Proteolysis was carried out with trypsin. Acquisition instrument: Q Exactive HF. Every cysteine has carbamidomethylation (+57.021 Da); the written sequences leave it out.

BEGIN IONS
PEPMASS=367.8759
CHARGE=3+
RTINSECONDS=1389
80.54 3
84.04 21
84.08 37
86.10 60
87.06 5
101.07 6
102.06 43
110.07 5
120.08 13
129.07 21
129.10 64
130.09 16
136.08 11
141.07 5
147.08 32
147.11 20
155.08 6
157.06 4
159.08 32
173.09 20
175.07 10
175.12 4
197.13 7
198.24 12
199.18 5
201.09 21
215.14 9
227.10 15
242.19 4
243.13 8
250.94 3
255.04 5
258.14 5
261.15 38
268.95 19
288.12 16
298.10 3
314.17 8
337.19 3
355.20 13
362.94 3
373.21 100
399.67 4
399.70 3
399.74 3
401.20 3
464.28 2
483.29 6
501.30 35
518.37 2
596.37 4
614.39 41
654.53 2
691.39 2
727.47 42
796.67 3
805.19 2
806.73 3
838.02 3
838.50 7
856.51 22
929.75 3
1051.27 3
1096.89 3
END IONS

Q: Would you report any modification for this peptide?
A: None to report.

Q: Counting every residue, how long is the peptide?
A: Length: 10 residues.

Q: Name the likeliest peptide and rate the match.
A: SSAEIIKPEK 0.99

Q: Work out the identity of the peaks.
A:
mz,ion
84.04,imm. E-H2O
84.08,imm. K-NH3
86.10,imm. L/I
102.06,imm. E
129.10,y1-H2O+
130.09,y1-NH3+
141.07,int. SA-H2O
147.08,a2+
147.11,y1+
157.06,b2-H2O+
159.08,int. SA
173.09,int. AE-CO
175.07,b2+
201.09,int. AE
215.14,int. EI-CO
227.10,int. PE
242.19,int. IK
243.13,int. EI
258.14,y2-H2O+
288.12,int. SAE
314.17,int. AEI
355.20,y3-H2O+
373.21,y3+
401.20,int. SAEI
464.28,y8++
483.29,y4-H2O+
501.30,y4+
596.37,y5-H2O+
614.39,y5+
727.47,y6+
838.50,y7-H2O+
856.51,y7+

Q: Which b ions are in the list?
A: b2.

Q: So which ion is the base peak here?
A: At m/z 373.21 the ion is y3+, which denotes the last 3 residues (PEK), charge 1+.

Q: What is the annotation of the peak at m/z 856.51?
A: Ion y7+ is the peak at m/z 856.51: the last 7 residues (EIIKPEK), charge 1+.